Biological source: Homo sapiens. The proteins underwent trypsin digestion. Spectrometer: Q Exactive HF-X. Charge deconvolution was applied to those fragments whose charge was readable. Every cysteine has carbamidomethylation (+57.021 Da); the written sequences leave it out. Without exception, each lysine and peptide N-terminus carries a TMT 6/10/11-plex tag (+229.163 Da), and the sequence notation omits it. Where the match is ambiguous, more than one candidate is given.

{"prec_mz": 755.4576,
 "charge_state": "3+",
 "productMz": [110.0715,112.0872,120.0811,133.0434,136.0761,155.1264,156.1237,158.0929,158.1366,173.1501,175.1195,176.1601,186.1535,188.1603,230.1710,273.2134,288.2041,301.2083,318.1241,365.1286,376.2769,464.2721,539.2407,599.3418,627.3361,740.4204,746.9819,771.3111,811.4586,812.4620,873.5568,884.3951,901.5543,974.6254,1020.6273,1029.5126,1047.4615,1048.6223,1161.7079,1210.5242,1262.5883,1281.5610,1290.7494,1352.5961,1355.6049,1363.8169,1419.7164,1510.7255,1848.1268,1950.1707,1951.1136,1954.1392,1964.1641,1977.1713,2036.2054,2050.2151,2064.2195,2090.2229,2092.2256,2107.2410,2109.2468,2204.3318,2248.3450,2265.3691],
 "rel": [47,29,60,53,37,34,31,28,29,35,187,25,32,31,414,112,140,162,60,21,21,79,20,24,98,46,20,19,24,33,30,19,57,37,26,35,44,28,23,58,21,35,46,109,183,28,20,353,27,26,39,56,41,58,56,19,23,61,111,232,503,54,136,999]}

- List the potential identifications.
  #1 AGGKEFLETVKELR (confidence 99%)

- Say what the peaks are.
  175.12 = y1, 288.20 = y2, 974.63 = y6, 1363.82 = y9, 1964.16 = y13, 301.21 = b1, 901.55 = b5, 1048.62 = b6, 1161.71 = b7, 1290.75 = b8, 1848.13 = b11, 1977.17 = b12, 158.09 = y1-NH3, 273.21 = a1, 873.56 = a5, 1020.63 = a6, 112.09 = imm R-NH3, 120.08 = imm F, 230.17 = cleaved tag

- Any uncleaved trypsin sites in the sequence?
  2 in total, after K4 and K11.